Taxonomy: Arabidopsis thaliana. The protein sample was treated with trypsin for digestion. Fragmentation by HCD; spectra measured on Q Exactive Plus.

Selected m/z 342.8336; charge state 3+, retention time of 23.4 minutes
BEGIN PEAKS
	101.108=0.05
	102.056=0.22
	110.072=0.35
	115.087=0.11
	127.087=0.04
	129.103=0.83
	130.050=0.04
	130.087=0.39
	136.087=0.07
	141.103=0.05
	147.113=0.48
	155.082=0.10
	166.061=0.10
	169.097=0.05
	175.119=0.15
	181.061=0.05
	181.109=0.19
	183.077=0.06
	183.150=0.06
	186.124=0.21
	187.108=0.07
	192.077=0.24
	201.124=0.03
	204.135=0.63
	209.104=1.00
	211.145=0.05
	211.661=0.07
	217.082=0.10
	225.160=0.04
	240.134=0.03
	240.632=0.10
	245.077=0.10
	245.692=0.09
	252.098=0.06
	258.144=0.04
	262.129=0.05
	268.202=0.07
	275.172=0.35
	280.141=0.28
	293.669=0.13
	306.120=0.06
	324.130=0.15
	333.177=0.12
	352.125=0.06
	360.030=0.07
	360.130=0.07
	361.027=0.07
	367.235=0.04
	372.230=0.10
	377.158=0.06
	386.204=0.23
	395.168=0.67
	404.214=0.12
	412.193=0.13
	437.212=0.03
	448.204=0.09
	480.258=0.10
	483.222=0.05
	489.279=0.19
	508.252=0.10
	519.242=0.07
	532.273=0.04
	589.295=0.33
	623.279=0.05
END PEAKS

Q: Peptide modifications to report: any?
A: No modification to report.

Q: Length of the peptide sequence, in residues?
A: Its length is 10 residues.

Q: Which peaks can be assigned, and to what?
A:
| m/z | ion |
|---|---|
| 147.113 | y1 |
| 204.135 | y2 |
| 275.172 | y3 |
| 404.214 | y4 |
| 519.242 | y5 |
| 209.104 | b2 |
| 280.141 | b3 |
| 395.168 | b4 |
| 508.252 | b5 |
| 623.279 | b6 |
| 129.103 | y1-18 |
| 130.087 | y1-17 |
| 186.124 | y2-18 |
| 187.108 | y2-17 |
| 258.144 | y3-17 |
| 386.204 | y4-18 |
| 262.129 | b3-18 |
| 377.158 | b4-18 |
| 181.109 | a2 |
| 480.258 | a5 |
| 217.082 | internal-DE-28 |
| 245.077 | internal-DE |
| 324.130 | internal-HAD |
| 437.212 | internal-HADI |
| 101.108 | Imm-K |
| 102.056 | Imm-E |
| 110.072 | Imm-H |

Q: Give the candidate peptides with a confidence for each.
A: AHADIDEAGK
ID confidence: very strong, 99%